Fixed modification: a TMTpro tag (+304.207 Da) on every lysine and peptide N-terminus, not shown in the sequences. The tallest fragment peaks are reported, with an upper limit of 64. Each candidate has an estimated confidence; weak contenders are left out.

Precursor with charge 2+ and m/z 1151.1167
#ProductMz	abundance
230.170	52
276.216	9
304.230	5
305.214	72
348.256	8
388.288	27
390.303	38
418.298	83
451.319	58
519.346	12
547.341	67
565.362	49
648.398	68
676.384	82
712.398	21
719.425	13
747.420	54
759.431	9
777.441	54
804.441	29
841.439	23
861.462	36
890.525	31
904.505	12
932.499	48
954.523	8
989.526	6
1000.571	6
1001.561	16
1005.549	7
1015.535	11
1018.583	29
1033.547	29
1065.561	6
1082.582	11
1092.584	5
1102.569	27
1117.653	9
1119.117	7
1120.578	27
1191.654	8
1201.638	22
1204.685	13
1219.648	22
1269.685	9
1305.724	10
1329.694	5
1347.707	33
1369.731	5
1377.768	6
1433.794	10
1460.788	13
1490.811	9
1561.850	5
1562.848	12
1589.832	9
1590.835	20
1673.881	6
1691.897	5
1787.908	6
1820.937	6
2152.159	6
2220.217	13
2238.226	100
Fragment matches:
b1+ 418.298
b3+ 676.384
intact tag 305.214
y3-CH4SO+ 648.398
b2+ 547.341
y1+ 451.319
y4-CH4SO+ 777.441
b4+ 747.420
y2+ 565.362
b7+ 932.499
a1+ 390.303
b6+ 861.462
b11+ 1347.707
y5-CH4SO+ 890.525
b8+ 1033.547
y6-CH4SO+ 1018.583
b5+ 804.441
b9-H2O+ 1102.569
b9+ 1120.578
y4+ 841.439
b10-H2O+ 1201.638
b10+ 1219.648
y3+ 712.398
y8-CH4SO+ 1204.685
b12+ 1460.788
a4+ 719.425
a7+ 904.505
a2+ 519.346
b8-H2O+ 1015.535
y6+ 1082.582
y11-CH4SO+ 1433.794
y9-CH4SO+ 1305.724
y12-CH4SO+ 1490.811
b13+ 1589.832
y7-CH4SO+ 1117.653
y5+ 954.523
a10+ 1191.654
precursor-CH4SO++ 1119.117
a8+ 1005.549
y6-NH3+ 1065.561
y9+ 1369.731
a9+ 1092.584
b11-H2O+ 1329.694
y13-CH4SO+ 1561.850
Rank 1: LEEAGGATSVQIEM[Oxidation]NK
Certainty: near certain, 99%
Modifications: oxidation on M14
Formula: C85[13C]14H167N21[15N]4O34S
Calculated mass: 2300.2179 Da
Matched intensity: 78%
Bond coverage: 15 of 15
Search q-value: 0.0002
Order not shown by the fragments: none

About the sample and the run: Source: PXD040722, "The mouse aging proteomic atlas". The sample was prepared from Mus musculus. Experimental condition: strain: C57BL/6J; genotype: wild type; mixed in run: ages 6, 15, 24 and 30 months. Proteolysis was carried out with trypsin. These spectra were measured on Orbitrap Fusion Lumos.